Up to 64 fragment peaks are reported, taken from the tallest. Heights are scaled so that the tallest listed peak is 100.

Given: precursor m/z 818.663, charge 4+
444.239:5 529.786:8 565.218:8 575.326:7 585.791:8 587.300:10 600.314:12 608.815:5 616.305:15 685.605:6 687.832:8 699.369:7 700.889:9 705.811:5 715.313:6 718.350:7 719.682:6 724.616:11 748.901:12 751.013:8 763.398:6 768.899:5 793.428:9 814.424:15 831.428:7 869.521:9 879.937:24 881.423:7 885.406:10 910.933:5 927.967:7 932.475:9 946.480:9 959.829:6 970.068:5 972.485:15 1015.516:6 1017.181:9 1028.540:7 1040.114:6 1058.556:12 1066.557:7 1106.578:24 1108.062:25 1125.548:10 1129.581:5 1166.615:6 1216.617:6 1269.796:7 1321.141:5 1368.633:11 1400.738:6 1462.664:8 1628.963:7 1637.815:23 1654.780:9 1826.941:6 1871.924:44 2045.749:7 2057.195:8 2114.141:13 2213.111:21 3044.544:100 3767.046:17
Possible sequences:
* NLPYKGGNTLTGLALNYIFENSFKPEAGSR - 0.60
* anything else - 0.40
Fragment assignments:
444.239 5 ?
529.786 8 b10 2+
565.218 8 ?
575.326 7 ?
585.791 8 ?
587.300 10 ?
600.314 12 b12-NH3 2+
608.815 5 b12 2+
616.305 15 y6
685.605 6 ?
687.832 8 ?
699.369 7 ?
700.889 9 b14 2+
705.811 5 ?
715.313 6 ?
718.350 7 ?
719.682 6 ?
724.616 11 ?
748.901 12 b15-NH3 2+
751.013 8 ?
763.398 6 ?
768.899 5 ?
793.428 9 ?
814.424 15 precursor-NH3 4+
831.428 7 ?
869.521 9 ?
879.937 24 y15 2+
881.423 7 ?
885.406 10 ?
910.933 5 ?
927.967 7 y16-NH3 2+
932.475 9 ?
946.480 9 ?
959.829 6 ?
970.068 5 ?
972.485 15 ?
1015.516 6 y28 3+
1017.181 9 ?
1028.540 7 y18 2+
1040.114 6 ?
1058.556 12 b10
1066.557 7 ?
1106.578 24 ?
1108.062 25 ?
1125.548 10 ?
1129.581 5 ?
1166.615 6 ?
1216.617 6 b12
1269.796 7 ?
1321.141 5 ?
1368.633 11 y12
1400.738 6 b14
1462.664 8 ?
1628.963 7 ?
1637.815 23 ?
1654.780 9 ?
1826.941 6 ?
1871.924 44 y16
2045.749 7 ?
2057.195 8 ?
2114.141 13 ?
2213.111 21 ?
3044.544 100 y28
3767.046 17 ?

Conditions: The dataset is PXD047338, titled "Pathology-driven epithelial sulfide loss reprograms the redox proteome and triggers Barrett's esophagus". Source organism: Homo sapiens. For digestion, trypsin was used. Data acquired on timsTOF Pro 2.